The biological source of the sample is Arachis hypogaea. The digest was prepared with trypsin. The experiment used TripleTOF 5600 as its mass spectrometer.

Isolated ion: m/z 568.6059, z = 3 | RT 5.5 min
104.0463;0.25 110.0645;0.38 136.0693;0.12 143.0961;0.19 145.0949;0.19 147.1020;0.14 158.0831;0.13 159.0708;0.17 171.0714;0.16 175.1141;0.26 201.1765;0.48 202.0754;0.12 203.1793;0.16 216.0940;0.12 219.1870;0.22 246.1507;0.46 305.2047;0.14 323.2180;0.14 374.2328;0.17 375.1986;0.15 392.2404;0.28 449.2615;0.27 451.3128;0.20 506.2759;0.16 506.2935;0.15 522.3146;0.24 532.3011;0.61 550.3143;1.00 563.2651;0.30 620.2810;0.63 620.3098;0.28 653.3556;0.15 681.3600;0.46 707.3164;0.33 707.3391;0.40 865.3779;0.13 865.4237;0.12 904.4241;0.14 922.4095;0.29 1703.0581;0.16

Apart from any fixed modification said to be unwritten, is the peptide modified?
Yep: an iTRAQ 8-plex tag on the N-terminus.

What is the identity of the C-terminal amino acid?
Arginine, i.e. R.

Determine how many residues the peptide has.
15 amino acid residues.

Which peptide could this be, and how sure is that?
(itraq8)-SGTMTGGTSGGMEAR (prob. 0.99)

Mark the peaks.
550.3143: b3
620.2810: y6
532.3011: b3-18
681.3600: b4
707.3164: y7
563.2651: y5
922.4095: y10
392.2404: b1
449.2615: b2
522.3146: a3
375.1986: y3
653.3556: a4
865.3779: y9

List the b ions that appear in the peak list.
b1, b2, b3 and b4.